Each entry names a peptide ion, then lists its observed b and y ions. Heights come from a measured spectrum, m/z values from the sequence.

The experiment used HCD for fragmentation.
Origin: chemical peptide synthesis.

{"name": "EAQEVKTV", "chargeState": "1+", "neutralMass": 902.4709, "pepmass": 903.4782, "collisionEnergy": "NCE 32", "MZ": [201.087, 219.134, 329.146, 347.229, 446.297, 458.188, 557.257, 575.340, 685.352, 703.398, 774.436, 786.399], "RelativeIntensity": [3, 3, 44, 50, 19, 100, 37, 5, 6, 5, 3, 39], "label": ["b2", "y2", "b3", "y3", "y4", "b4", "b5", "y5", "b6", "y6", "y7", "b7"]}

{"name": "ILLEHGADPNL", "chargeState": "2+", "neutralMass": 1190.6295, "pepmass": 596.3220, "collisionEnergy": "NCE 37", "MZ": [132.102, 227.175, 246.145, 340.259, 343.198, 425.227, 458.225, 469.302, 606.361, 663.382, 723.342, 734.420, 849.446, 852.385, 946.499, 965.469, 1060.542, 1078.553], "RelativeIntensity": [15, 32, 10, 4, 20, 3, 3, 4, 19, 13, 7, 17, 100, 2, 6, 9, 13, 3], "label": ["y1", "b2", "y2", "b3", "y3", "b8++", "y4", "b4", "b5", "b6", "y7", "b7", "b8", "y8", "b9", "y9", "b10", "y10"]}

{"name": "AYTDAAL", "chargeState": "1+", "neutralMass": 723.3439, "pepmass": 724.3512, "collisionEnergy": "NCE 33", "MZ": [132.102, 203.139, 235.108, 274.176, 336.155, 451.182, 522.219, 593.257], "RelativeIntensity": [6, 22, 100, 8, 29, 53, 52, 18], "label": ["y1", "y2", "b2", "y3", "b3", "b4", "b5", "b6"]}

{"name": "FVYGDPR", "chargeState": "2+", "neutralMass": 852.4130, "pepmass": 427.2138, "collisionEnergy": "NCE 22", "MZ": [175.119, 247.144, 272.172, 304.145, 353.680, 410.207, 444.220, 582.256, 607.283, 706.352], "RelativeIntensity": [1, 42, 100, 5, 1, 3, 8, 9, 100, 6], "label": ["y1", "b2", "y2", "y5++", "y6++", "b3", "y4", "b5", "y5", "y6"]}

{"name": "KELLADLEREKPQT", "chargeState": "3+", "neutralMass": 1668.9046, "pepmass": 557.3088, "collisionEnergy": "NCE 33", "MZ": [120.066, 248.124, 258.145, 345.177, 371.229, 379.711, 473.272, 484.313, 500.775, 534.806, 555.350, 558.288, 593.807, 599.327, 602.314, 650.349, 663.375, 670.377, 706.891, 758.416, 771.412, 775.930, 887.458, 1000.542, 1068.605, 1115.569, 1186.606, 1197.647, 1299.690], "RelativeIntensity": [6, 6, 12, 73, 12, 3, 3, 8, 50, 6, 3, 10, 43, 17, 2, 60, 12, 21, 100, 7, 95, 2, 6, 6, 27, 12, 21, 26, 3], "label": ["y1", "y2", "b2", "y3", "b3", "y6++", "y4", "b4", "y8++", "b9++", "b5", "y9++", "y10++", "b10++", "y5", "y11++", "b11++", "b6", "y12++", "y6", "y13++", "b13++", "y7", "y8", "b9", "y9", "y10", "b10", "y11"]}

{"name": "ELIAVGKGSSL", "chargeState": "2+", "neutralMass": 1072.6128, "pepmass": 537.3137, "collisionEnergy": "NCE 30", "MZ": [132.102, 219.134, 243.134, 324.190, 356.218, 416.250, 427.255, 428.250, 491.282, 548.304, 647.372, 718.409, 831.493, 942.525], "RelativeIntensity": [42, 6, 100, 2, 22, 5, 11, 3, 14, 72, 62, 55, 51, 6], "label": ["y1", "y2", "b2", "y7++", "b3", "y9++", "b4", "b9++", "y5", "y6", "y7", "y8", "y9", "b10"]}

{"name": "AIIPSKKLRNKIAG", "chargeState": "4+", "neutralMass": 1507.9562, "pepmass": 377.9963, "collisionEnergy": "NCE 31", "MZ": [147.076, 185.128, 260.160, 404.591, 442.286, 450.293, 514.340, 557.856, 606.383, 658.399, 771.484, 899.578, 1114.705], "RelativeIntensity": [6, 14, 1, 82, 3, 4, 9, 23, 100, 2, 5, 5, 1], "label": ["y2", "b2", "y3", "y11+++", "y12+++", "y8++", "y9++", "y10++", "y11++", "y6", "y7", "y8", "y10"]}

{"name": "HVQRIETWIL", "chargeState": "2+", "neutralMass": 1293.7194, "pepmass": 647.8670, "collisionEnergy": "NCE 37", "MZ": [132.102, 237.135, 245.186, 382.214, 432.738, 521.294, 525.778, 763.421, 864.469, 1050.548, 1058.599, 1157.668], "RelativeIntensity": [15, 59, 20, 48, 83, 17, 23, 57, 100, 71, 42, 40], "label": ["y1", "b2", "y2", "b6++", "b7++", "b4", "b8++", "b6", "b7", "b8", "y8", "y9"]}